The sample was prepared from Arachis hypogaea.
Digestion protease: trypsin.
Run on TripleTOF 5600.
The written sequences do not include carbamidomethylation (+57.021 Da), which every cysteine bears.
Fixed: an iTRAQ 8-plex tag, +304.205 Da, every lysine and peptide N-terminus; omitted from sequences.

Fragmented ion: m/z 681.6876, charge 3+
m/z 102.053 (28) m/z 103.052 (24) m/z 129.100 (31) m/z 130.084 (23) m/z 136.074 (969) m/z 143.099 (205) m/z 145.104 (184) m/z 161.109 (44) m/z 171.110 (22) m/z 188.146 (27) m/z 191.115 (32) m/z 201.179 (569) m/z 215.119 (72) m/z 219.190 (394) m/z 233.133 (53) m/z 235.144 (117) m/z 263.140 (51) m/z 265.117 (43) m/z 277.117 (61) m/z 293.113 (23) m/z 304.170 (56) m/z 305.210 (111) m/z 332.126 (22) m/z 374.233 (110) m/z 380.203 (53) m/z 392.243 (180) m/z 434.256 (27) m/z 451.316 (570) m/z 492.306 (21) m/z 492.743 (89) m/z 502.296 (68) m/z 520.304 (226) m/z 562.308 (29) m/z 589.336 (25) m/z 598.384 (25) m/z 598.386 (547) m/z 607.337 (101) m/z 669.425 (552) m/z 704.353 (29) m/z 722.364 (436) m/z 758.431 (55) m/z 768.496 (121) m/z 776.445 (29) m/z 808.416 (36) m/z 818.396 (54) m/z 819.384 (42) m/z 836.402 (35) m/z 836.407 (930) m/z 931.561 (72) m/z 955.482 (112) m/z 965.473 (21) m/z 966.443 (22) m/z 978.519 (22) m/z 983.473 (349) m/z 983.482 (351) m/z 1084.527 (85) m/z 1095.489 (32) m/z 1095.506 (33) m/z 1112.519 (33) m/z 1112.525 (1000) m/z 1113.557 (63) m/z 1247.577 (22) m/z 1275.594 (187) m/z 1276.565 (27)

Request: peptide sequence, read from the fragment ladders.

The neutral mass of the precursor (m/z 681.6876, 3+) is 2042.041 Da.

The y ions, taken from the C-terminus, build up from water plus a proton (19.018):
y1 451.316: +432.298 = K(+304.21)
y2 598.386: +147.070 = F
y3 669.425: +71.039 = A
y4 768.496: +99.071 = V
y5 931.561: +163.065 = Y
Interval from the last y ion to the full peptide (MH+): 1111.49 = a stretch that the mass alone does not identify

The b ions, taken from the N-terminus, build up from a proton (1.007):
b1 392.243: +391.236 = S with the terminal +304.21
b2 520.304: +128.061 = Q
b3 607.337: +87.033 = S
b4 722.364: +115.027 = D
b5 836.407: +114.043 = N
b6 983.473: +147.066 = F
b7 1112.519: +129.046 = E
b8 1275.594: +163.075 = Y

SQSDNFEYVAFK matches; calculated mass 2042.057 Da.

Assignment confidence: very high, 99%
Ion assignments: 136.074 = immonium Y | 235.144 = internal YV-CO | 263.140 = internal YV | 265.117 = internal EY-CO | 277.117 = internal FE | 293.113 = internal EY | 392.243 = b1 | 451.316 = y1 | 492.306 = a2 | 502.296 = b2-H2O | 520.304 = b2 | 589.336 = b3-H2O | 598.386 = y2 | 607.337 = b3 | 669.425 = y3 | 704.353 = b4-H2O | 722.364 = b4 | 768.496 = y4 | 808.416 = a5 | 818.396 = b5-H2O | 819.384 = b5-NH3 | 836.407 = b5 | 931.561 = y5 | 955.482 = a6 | 965.473 = b6-H2O | 966.443 = b6-NH3 | 983.473 = b6 | 1084.527 = a7 | 1095.489 = b7-NH3 | 1112.519 = b7 | 1275.594 = b8